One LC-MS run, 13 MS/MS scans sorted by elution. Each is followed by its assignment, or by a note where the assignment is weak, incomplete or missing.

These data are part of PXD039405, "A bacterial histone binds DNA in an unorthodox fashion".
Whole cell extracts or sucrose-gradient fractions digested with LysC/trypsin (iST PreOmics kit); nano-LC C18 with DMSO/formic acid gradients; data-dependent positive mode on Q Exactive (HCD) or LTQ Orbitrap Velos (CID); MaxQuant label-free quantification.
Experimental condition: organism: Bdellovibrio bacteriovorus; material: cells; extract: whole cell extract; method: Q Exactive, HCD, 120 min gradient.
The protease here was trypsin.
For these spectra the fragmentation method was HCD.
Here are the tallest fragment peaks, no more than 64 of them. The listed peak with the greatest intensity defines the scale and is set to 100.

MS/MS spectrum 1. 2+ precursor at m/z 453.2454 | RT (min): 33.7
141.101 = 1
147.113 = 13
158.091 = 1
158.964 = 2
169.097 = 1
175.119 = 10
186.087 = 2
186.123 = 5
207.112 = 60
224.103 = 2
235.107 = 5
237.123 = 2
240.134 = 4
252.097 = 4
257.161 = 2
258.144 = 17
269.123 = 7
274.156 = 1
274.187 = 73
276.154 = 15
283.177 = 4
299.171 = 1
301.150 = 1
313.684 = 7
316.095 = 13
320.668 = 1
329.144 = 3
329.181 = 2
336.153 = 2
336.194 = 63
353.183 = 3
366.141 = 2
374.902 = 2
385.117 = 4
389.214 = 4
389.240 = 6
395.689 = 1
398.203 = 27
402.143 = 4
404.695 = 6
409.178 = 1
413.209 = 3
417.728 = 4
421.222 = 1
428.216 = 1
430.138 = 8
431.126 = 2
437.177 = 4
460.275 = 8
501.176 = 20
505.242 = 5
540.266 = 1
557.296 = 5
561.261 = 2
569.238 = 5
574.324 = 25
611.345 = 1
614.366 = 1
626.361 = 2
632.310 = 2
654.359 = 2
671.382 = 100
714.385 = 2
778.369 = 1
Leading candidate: AYPK[+57.0215]DVR (more likely than not)
Peak assignments:
671.38: y5
274.19: y2
336.19: y5²⁺
207.11: a2
398.20: PK[+57.0215]D internal
574.32: y4
175.12: y1
235.11: b2
389.21: y3
417.73: y6²⁺
283.18: PK[+57.0215] internal
654.36: y5-NH3
561.26: YPK[+57.0215]D internal
257.16: y2-NH3
301.15: K[+57.0215]D internal
158.09: y1-NH3

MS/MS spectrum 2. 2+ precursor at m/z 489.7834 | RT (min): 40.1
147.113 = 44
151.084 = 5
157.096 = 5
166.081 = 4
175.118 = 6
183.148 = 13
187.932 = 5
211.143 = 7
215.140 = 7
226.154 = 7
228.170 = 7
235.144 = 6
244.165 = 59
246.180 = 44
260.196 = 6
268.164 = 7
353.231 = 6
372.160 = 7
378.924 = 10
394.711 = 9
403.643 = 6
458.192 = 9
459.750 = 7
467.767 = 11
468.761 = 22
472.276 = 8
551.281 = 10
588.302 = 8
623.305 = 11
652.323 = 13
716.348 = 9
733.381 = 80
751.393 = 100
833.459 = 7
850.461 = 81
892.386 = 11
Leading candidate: KVVTPADVK and a sodium ion in place of a proton (+21.982 Da), position not fixed by the fragments (highly likely)
Peak assignments:
751.39: y7
850.46: y8
733.38: b7
147.11: y1
246.18: y2
652.32: y6
551.28: y5
716.35: b7-NH3
228.17: b2
211.14: b2-NH3

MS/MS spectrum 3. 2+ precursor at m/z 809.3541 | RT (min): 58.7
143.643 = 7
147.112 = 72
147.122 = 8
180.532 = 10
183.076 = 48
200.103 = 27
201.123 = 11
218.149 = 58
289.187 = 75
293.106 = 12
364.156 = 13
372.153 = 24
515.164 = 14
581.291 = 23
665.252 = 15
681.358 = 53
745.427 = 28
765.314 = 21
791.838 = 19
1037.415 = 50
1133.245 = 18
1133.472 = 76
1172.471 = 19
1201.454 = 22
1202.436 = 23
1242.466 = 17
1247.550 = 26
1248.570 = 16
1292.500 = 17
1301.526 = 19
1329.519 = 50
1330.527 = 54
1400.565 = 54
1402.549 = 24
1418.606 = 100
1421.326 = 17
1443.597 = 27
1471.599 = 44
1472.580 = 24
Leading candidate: AQGDISENAEYEAAK with a sodium ion in place of a proton (+21.982 Da); the site is not settled (highly likely)
Peak assignments:
1418.61: y13
1133.47: y10
289.19: y3
147.11: y1
218.15: y2
1330.53: b12 M+1
1400.57: b13
1037.42: b10
1329.52: b12
183.08: b2-NH3
1471.60: b14
200.10: b2
1443.60: a14
372.15: b4
581.29: y5
765.31: y14-NH3²⁺
1301.53: a12
201.12: y2-NH3

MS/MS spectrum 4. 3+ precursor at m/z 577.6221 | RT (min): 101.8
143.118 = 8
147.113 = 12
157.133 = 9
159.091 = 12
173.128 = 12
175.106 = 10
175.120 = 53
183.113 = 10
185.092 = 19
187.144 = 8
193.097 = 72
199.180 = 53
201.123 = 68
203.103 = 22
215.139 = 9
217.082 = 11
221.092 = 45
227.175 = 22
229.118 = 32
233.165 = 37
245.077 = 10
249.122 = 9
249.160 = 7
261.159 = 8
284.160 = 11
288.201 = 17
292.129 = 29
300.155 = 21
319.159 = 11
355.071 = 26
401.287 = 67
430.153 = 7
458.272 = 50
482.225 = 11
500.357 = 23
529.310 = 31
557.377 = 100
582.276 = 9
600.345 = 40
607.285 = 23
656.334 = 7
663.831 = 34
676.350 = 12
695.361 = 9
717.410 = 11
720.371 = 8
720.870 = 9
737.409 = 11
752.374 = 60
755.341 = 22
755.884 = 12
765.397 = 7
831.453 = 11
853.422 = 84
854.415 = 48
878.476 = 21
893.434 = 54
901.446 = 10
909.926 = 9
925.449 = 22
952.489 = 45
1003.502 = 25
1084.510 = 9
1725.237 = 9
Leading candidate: GYALLEEW[+31.9898]HAAPSVR (highly likely)
Monoisotopic mass: 1729.8424 Da | Bonds covered: 10 of 14
Peak assignments:
193.10: a2
175.12: y1
458.27: y4
221.09: b2
600.35: y6
663.83: y11²⁺
529.31: y5
292.13: b3
607.29: y10²⁺
755.88: y13²⁺
159.09: immonium W
737.41: y7
284.16: PSV internal
1084.51: y9
720.87: y12²⁺ M+1
720.37: y12²⁺

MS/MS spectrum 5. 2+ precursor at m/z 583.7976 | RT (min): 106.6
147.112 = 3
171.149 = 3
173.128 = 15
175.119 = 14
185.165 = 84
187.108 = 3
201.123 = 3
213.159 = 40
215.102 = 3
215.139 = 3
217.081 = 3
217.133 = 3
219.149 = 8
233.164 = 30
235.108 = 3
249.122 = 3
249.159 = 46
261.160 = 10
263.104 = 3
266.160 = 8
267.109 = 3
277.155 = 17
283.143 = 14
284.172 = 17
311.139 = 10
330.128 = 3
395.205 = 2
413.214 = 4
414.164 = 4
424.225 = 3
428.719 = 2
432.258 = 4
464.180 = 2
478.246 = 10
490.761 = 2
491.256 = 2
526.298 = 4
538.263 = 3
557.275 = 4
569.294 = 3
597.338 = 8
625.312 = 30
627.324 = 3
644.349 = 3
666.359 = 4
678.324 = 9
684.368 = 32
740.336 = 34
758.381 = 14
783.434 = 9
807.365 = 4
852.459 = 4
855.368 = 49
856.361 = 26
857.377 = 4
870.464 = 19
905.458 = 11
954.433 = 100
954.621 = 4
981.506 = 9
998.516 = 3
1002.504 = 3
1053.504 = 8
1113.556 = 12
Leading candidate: LVVDDFATMR (almost certain)
Monoisotopic mass: 1165.5801 Da | Bonds covered: 7 of 9
Peak assignments:
954.43: y8
185.17: a2
855.37: y7
213.16: b2
740.34: y6
625.31: y5
175.12: y1
478.25: y4
1053.50: y9
187.11: VD-CO internal
215.10: VD internal
235.11: DF-CO internal
263.10: DF internal
330.13: VDD internal

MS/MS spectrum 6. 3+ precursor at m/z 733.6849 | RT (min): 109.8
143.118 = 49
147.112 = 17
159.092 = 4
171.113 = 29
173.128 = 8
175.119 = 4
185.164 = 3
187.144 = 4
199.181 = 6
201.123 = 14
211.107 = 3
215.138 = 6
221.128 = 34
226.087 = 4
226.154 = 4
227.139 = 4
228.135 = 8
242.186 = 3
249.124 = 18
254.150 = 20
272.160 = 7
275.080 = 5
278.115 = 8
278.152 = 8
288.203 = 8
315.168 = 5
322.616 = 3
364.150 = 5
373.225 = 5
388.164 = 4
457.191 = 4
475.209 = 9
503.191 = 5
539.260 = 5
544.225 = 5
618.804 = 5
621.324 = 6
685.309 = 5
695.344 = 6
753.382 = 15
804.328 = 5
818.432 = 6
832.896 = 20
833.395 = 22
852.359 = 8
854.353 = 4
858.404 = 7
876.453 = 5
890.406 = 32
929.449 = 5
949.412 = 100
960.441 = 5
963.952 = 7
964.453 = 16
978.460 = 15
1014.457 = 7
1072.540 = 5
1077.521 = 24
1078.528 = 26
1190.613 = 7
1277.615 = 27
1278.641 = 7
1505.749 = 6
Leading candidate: GLTFDC[+57.0215]GGISIKPGAGMEEMK selected as M+1 (almost certain)
Monoisotopic mass: 2197.0217 Da | Bonds covered: 11 of 20
Peak assignments:
949.41: y9
143.12: a2
221.13: TF-CO internal
890.41: y17²⁺
171.11: b2
1277.62: y12
1078.53: y10 M+1
1077.52: y10
833.40: y16²⁺ M+1
254.15: b3-H2O
832.90: y16²⁺
249.12: TF internal
147.11: y1
964.45: y18²⁺ M+1
201.12: IS internal
475.21: y9²⁺
173.13: IS-CO internal
852.36: y8
228.14: GGI internal
278.15: y2
963.95: y18²⁺
1014.46: y19²⁺
1190.61: y11
272.16: b3
215.14: LT internal
364.15: TFD internal
539.26: y10²⁺
275.08: C[+57.0215]GG internal
315.17: GGIS internal
388.16: C[+57.0215]GGI internal
187.14: LT-CO internal
226.15: KP internal
242.19: IK internal

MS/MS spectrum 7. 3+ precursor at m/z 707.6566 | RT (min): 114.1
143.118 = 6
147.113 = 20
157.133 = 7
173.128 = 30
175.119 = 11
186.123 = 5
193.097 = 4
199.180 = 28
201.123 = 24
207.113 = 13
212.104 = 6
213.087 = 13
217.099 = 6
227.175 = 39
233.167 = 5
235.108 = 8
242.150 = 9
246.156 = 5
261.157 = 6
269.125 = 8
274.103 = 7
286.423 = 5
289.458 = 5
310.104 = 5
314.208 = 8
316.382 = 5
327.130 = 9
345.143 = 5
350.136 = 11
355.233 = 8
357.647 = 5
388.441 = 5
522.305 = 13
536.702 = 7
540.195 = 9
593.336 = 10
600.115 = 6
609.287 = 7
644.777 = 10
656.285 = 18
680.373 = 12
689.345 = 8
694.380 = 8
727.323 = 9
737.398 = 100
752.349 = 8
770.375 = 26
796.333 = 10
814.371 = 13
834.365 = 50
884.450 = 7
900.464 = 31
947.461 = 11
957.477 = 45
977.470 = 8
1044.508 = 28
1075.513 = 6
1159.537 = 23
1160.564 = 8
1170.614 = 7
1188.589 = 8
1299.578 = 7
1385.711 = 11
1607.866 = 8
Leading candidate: QTDPDVASFDSGYGSAYLAR selected as M+1 (almost certain)
Monoisotopic mass: 2118.9494 Da | Bonds covered: 14 of 19
Peak assignments:
737.40: y7
957.48: y9
900.46: y8
1044.51: y10
1159.54: y11
656.29: b6
814.37: b8
213.09: b2-NH3
522.31: y4
207.11: SF-CO internal
680.37: y6
175.12: y1
350.14: SFD internal
593.34: y5
796.33: b8-H2O
727.32: b7
540.20: b5-NH3
327.13: b3-H2O
235.11: SF internal
212.10: b2-H2O
217.10: SF-H2O internal
345.14: b3
246.16: y2

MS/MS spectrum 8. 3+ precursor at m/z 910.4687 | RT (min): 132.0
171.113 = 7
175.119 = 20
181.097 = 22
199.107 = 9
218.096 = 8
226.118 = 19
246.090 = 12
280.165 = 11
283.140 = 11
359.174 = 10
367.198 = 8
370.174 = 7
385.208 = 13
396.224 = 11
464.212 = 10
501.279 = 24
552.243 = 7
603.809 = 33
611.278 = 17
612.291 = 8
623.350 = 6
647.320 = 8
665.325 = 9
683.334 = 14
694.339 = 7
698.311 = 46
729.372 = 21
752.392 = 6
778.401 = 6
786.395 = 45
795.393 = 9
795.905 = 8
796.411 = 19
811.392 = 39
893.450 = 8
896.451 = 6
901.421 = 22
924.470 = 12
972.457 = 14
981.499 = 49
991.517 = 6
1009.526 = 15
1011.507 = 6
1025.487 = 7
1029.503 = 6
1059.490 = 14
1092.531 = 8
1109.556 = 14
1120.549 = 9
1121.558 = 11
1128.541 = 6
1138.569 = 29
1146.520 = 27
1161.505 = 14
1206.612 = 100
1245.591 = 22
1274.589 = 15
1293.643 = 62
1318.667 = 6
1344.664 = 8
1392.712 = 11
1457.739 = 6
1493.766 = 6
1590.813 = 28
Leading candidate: ITN[+0.9840]GPAGALNVEPTVSPQGLLSFSSDR selected as M+1 (highly likely)
Monoisotopic mass: 2727.3715 Da | Bonds covered: 17 of 26
Peak assignments:
1206.61: y11
1293.64: y12
981.50: y9
698.31: y6
811.39: y7
603.81: y11²⁺
1138.57: b12
1590.81: y15
181.10: PT-H2O internal
175.12: y1
226.12: PQ internal
796.41: b9
611.28: y5
1009.53: b11
683.33: b8
1109.56: y10
385.21: PTVS internal
924.47: y8
1121.56: b12-NH3
283.14: PQG internal
1392.71: y13
396.22: PQGL internal
464.21: y4
1120.55: b12-H2O
199.11: PT internal
665.33: b8-H2O
647.32: y12²⁺
795.91: y15²⁺
612.29: b7
1092.53: y10-NH3
370.17: SPQG internal
171.11: GL internal
1318.67: b14-H2O
778.40: b9-H2O
991.52: b11-H2O
1493.77: y14

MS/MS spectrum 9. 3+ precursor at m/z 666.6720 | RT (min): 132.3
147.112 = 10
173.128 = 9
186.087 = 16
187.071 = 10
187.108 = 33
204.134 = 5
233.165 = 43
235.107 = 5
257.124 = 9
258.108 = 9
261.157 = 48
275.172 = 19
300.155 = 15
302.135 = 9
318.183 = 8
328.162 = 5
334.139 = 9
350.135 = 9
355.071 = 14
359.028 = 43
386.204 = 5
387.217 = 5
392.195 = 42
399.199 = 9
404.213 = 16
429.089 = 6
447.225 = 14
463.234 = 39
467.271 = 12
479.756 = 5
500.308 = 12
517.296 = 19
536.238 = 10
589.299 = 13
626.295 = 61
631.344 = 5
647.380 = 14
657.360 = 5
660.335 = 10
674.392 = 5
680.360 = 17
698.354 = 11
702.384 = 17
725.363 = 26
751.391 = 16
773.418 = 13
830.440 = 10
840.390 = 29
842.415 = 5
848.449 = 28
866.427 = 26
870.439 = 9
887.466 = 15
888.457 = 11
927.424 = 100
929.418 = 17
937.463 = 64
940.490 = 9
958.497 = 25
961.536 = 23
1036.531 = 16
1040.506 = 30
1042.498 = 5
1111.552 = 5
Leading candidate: LFGEIAAANALSDVYAMGGK (almost certain)
Monoisotopic mass: 1996.9928 Da | Bonds covered: 16 of 19
Peak assignments:
927.42: y9
626.30: y6
261.16: b2
233.17: a2
392.20: y4
463.23: y5
187.11: y2-NH3
1040.51: y10
840.39: y8
725.36: y7
958.50: b10
702.38: b7
186.09: AN internal
300.16: GEI internal
887.47: b9
447.23: b4
773.42: b8
187.07: GE internal
147.11: y1
870.44: b9-NH3
940.49: b10-H2O
302.14: SDV internal
334.14: FGE internal
257.12: AAN internal
318.18: b3
204.13: y2
328.16: AAAN internal
631.34: b6
386.20: NALS internal
235.11: YA internal
1111.55: y11

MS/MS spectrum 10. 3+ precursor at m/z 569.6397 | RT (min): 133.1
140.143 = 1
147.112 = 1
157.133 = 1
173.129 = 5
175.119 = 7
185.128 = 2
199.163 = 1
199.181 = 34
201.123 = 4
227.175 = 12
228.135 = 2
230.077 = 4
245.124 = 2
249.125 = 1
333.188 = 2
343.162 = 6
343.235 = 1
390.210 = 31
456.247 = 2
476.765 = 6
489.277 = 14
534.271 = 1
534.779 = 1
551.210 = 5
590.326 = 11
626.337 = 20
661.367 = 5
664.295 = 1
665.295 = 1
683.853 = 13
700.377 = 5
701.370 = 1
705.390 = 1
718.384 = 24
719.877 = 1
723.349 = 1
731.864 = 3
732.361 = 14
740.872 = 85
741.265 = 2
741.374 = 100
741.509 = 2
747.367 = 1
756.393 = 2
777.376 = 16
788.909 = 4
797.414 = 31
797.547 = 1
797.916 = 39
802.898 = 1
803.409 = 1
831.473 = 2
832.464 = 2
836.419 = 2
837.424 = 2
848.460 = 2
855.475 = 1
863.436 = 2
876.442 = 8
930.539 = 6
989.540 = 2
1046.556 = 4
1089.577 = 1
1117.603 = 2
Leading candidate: ILNDLADVLGATVGASR and a sodium ion in place of a proton (+21.982 Da), position not fixed by the fragments (highly likely)
Peak assignments:
741.37: y15²⁺ M+1
740.87: y15²⁺
797.92: y16²⁺ M+1
199.18: a2
390.21: y4
797.41: y16²⁺
718.38: y8
626.34: y13²⁺
777.38: b7
489.28: y5
732.36: y15-NH3²⁺
683.85: y14²⁺
227.18: b2
590.33: y6
876.44: b8
175.12: y1
343.16: LND internal
930.54: y10
173.13: TV-CO internal
661.37: y7
700.38: y8-H2O
788.91: y16-NH3²⁺
201.12: TV internal
1046.56: b10
230.08: ND internal
731.86: y15-H2O²⁺
831.47: y9
245.12: y2-NH3
1117.60: b11
228.14: LN internal
456.25: b4
989.54: b9
185.13: LA internal
333.19: y3
157.13: LA-CO internal
534.27: y11²⁺

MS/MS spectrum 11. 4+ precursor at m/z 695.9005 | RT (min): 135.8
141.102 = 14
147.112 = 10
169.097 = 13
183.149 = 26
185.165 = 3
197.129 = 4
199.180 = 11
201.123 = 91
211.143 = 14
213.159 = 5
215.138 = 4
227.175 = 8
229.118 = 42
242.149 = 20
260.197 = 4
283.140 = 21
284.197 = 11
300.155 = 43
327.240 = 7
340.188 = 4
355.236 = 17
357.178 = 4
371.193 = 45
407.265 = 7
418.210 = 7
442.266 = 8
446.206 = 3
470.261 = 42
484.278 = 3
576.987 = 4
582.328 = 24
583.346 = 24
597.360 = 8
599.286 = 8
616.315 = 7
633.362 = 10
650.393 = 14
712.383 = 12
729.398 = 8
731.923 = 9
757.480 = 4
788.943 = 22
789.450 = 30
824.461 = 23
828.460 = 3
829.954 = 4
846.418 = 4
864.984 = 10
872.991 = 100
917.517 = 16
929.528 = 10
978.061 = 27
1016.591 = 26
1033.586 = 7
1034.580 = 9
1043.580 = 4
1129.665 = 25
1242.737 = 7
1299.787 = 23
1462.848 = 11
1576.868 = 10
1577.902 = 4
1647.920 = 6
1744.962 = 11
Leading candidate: DIAAVIIEPLPANYGLLVQRPEFLK selected as M+1 (almost certain)
Monoisotopic mass: 2778.5684 Da | Bonds covered: 21 of 24
Peak assignments:
872.99: y15²⁺
201.12: a2
371.19: b4
300.16: b3
229.12: b2
470.26: b5
789.45: y6
978.06: y17²⁺
183.15: PL-CO internal
1016.59: y8
1129.67: y9
583.35: b6
582.33: y15³⁺
824.46: y14²⁺
1299.79: y11
788.94: y13²⁺
283.14: PAN internal
242.15: AAV internal
355.24: IAAV internal
917.52: y7
650.39: y11²⁺
211.14: PL internal
141.10: PA-CO internal
169.10: PA internal
1462.85: y12
284.20: AVI internal
199.18: II-CO internal
1744.96: y15
633.36: y5
1576.87: y13
147.11: y1
929.53: y16²⁺
731.92: y12²⁺
227.18: II internal
442.27: a5
1033.59: y18-H2O²⁺
407.27: y3
1242.74: y10
1647.92: y14
213.16: VI internal
260.20: y2
340.19: IEP internal
446.21: PANY internal
185.17: VI-CO internal

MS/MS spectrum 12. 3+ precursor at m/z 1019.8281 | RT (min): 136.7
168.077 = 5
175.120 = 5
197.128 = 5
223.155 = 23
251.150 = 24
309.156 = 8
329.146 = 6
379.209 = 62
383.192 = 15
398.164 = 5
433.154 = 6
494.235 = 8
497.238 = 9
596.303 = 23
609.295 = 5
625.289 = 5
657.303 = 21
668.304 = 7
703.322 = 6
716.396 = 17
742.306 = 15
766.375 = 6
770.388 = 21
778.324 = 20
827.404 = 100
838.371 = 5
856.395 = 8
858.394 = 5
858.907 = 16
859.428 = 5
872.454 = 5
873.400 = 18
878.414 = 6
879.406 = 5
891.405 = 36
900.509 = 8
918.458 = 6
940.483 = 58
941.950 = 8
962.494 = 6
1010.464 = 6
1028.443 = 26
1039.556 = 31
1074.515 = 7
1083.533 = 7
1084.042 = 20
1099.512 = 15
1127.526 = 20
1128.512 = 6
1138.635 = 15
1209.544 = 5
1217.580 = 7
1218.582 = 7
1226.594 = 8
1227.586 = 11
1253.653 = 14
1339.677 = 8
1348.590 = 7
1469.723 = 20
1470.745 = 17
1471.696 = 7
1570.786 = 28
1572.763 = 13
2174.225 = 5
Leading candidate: STASSSEQIPGIDNVTSEDVVLGLYDGFR selected as M+1 (highly likely)
Monoisotopic mass: 3055.4622 Da | Bonds covered: 14 of 28
Peak assignments:
827.40: y7
379.21: y3
940.48: y8
891.41: b9
1039.56: y9
1570.79: y14
1028.44: b11-NH3
596.30: PGIDNV internal
770.39: y6
657.30: y5
778.32: b8
1469.72: y13
1084.04: y20²⁺ M+1
873.40: b9-H2O
1138.64: y10
383.19: PGID internal
1253.65: y11
497.24: PGIDN internal
494.24: y4
1083.53: y20²⁺
1074.52: y20-H2O²⁺
433.15: TSED internal
329.15: b4-H2O
175.12: y1

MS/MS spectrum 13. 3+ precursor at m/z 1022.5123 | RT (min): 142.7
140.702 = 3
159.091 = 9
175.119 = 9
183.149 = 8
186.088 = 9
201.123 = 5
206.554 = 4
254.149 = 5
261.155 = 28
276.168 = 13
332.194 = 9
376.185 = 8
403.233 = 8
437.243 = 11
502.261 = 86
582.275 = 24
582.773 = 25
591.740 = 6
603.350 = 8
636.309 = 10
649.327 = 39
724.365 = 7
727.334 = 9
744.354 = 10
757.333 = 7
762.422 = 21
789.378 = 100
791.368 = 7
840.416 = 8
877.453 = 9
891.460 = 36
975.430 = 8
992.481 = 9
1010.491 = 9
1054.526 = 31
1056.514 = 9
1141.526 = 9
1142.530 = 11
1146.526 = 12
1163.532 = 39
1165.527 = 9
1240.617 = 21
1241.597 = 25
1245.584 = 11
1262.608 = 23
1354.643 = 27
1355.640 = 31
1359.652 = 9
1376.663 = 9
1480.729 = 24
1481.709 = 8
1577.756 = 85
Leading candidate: PLYFDQLDNGVILPPLEMEYDLSAAGGK (highly likely)
Monoisotopic mass: 3064.5103 Da | Bonds covered: 13 of 27
Peak assignments:
789.38: y15²⁺
1577.76: y15
1163.53: b10
261.16: y3
1480.73: y14
1262.61: b11
1146.53: b10-NH3
437.24: PPLE internal
1142.53: y11 M+1
1245.58: b11-NH3
636.31: b5
1141.53: y11
1010.49: y10
877.45: b7
992.48: b8
186.09: AGG internal
332.19: y4
603.35: y7
183.15: a2
403.23: y5